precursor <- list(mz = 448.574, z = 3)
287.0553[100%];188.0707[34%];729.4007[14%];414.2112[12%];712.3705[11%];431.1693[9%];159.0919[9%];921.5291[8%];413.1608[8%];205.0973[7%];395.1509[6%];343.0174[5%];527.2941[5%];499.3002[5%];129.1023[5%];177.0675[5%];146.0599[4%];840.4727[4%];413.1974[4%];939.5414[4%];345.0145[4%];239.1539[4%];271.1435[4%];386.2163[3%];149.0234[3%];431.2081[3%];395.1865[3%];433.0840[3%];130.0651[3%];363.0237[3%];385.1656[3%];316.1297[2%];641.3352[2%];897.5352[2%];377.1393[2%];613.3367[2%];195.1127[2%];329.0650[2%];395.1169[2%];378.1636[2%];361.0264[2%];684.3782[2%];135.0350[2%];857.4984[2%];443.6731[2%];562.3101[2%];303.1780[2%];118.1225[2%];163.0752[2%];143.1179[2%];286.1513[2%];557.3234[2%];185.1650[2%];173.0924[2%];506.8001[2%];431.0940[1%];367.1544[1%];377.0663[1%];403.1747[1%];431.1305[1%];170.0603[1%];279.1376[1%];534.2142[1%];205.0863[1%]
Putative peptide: REQINAKVAEW
Match probability: 99%
Matched intensity: 22%
From protein: RuvB-like 2 (RUVBL2, Q9Y230)
Position in protein: 273-283
Species: Homo sapiens
Observed mass: 1342.700 Da
Peaks accounted for: {"159.0919": "imm(W)", "205.0973": "y1", "286.1513": "b2", "316.1297": "y2-H2O", "386.2163": "a3", "414.2112": "b3", "499.3002": "a4", "527.2941": "b4", "641.3352": "b5", "684.3782": "a6", "712.3705": "b6", "840.4727": "b7", "921.5291": "b8-H2O", "939.5414": "b8"}

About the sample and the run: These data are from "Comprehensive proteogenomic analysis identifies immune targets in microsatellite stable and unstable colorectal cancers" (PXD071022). Organism(s): Homo sapiens. Experimental condition: material: primary tumor tissue (sigmoid colon); clinical group: colon adenocarcinoma; extract: HLA class I peptides (W6/32 immunoprecipitation). These are peptides measured without any protease digest. Analysis was carried out on Orbitrap Ascend.